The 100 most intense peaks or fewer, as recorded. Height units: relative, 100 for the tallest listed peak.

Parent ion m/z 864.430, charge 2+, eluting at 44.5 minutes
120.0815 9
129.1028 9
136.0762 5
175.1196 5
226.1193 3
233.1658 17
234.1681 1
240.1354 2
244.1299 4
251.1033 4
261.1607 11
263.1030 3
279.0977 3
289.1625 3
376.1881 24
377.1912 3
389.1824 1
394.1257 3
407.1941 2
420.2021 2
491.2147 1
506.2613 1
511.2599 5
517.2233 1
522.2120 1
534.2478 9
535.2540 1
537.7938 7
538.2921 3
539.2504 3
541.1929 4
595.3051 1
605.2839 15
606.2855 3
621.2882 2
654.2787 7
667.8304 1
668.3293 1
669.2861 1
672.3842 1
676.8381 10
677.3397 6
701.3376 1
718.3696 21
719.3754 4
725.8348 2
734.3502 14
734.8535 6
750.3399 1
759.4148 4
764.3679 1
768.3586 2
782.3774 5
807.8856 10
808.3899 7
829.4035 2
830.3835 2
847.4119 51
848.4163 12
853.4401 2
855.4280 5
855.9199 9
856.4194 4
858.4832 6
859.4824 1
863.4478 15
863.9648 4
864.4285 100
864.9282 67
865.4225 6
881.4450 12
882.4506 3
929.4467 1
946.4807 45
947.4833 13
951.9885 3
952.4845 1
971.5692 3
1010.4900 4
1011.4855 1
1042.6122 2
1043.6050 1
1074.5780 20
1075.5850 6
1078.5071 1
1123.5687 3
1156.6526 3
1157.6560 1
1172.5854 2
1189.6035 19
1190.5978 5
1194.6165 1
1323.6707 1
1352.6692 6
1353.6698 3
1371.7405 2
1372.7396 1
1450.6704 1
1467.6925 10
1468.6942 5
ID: LFDYDKVELANMNR (prob. 99%)
Theoretical neutral mass: 1726.8349 Da
Intensity explained: 90%
Bonds covered: 13 of 13
Organism: Homo sapiens
Precursor neutral mass: 1726.845 Da
Residues the ladder does not order: none
Marked peaks:
120.0815 imm F
136.0762 imm Y
175.1196 y1
233.1658 a2
234.1681 a2 isotope
244.1299 internal-DK
251.1033 internal-DY-CO
261.1607 b2
263.1030 internal-FD
279.0977 internal-DY
289.1625 y2
376.1881 b3
377.1912 b3 isotope
394.1257 internal-DYD
407.1941 internal-YDK
420.2021 y3
506.2613 internal-YDKV
511.2599 a4
517.2233 y4-NH3
534.2478 y4
535.2540 y4 isotope
537.7938 y9++
538.2921 y9++ isotope
539.2504 b4
541.1929 internal-FDYD
595.3051 y10++
605.2839 y5
606.2855 y5 isotope
654.2787 b5
667.8304 y11-H2O++
668.3293 y11-NH3++
676.8381 y11++
677.3397 y11++ isotope
701.3376 y6-NH3
718.3696 y6
719.3754 y6 isotope
725.8348 y12-NH3++
734.3502 y12++
734.8535 y12++ isotope
764.3679 b6-H2O
782.3774 b6
807.8856 y13++
808.3899 y13++ isotope
829.4035 y7-H2O
830.3835 y7-NH3
847.4119 y7
848.4163 y7 isotope
855.4280 p-H2O++
855.9199 p-NH3++
856.4194 p-NH3++ isotope
864.4285 p++
864.9282 p++ isotope
865.4225 p++ 2nd isotope
881.4450 b7
882.4506 b7 isotope
929.4467 y8-NH3
946.4807 y8
947.4833 y8 isotope
1010.4900 b8
1011.4855 b8 isotope
1074.5780 y9
1075.5850 y9 isotope
1123.5687 b9
1172.5854 y10-NH3
1189.6035 y10
1190.5978 y10 isotope
1194.6165 b10
1352.6692 y11
1353.6698 y11 isotope
1450.6704 y12-NH3
1467.6925 y12
1468.6942 y12 isotope

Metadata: The sample material stems from Homo sapiens. Peptides were fragmented with HCD.